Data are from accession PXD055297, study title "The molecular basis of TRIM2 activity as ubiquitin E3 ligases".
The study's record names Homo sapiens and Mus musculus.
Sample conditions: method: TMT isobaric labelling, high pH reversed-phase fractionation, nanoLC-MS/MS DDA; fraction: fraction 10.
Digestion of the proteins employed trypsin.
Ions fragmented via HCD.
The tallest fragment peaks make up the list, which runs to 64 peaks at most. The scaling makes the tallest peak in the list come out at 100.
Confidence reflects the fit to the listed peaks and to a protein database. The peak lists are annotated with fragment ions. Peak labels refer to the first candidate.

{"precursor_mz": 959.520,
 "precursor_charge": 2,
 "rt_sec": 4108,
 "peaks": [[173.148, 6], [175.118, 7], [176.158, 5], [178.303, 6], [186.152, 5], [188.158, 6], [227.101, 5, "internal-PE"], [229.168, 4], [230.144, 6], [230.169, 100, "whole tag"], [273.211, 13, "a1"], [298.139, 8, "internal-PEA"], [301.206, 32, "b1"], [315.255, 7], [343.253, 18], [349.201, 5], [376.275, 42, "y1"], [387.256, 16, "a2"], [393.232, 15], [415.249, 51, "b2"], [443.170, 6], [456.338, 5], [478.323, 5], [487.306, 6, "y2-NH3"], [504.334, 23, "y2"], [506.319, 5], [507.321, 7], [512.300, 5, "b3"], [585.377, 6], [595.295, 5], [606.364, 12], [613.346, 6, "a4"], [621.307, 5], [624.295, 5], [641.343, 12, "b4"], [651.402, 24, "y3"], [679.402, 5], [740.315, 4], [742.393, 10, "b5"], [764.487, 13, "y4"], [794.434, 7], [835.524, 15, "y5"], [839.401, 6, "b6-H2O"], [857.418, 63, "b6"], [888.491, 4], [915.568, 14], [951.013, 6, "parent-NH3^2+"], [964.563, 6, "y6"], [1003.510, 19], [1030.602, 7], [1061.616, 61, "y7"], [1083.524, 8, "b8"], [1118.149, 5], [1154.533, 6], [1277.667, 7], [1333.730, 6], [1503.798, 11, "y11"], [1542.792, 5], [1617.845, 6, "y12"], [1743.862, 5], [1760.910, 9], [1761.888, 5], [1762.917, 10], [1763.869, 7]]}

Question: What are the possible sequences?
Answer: (+229.16)-ANPETDPEALFQK(+229.16)
Confidence: almost certain, 99%
Other possibilities: none in contention

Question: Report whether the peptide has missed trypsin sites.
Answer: None.

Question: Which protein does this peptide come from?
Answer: SAGA-associated factor 29 (SGF29, Q96ES7, Homo sapiens), residues 218 to 230 (shared; other genes: 1).

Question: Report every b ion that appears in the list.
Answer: b1, b2, b3, b4, b5, b6 and b8.

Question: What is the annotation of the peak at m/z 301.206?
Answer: m/z 301.206 is b1: the first residue (A), charge 1+.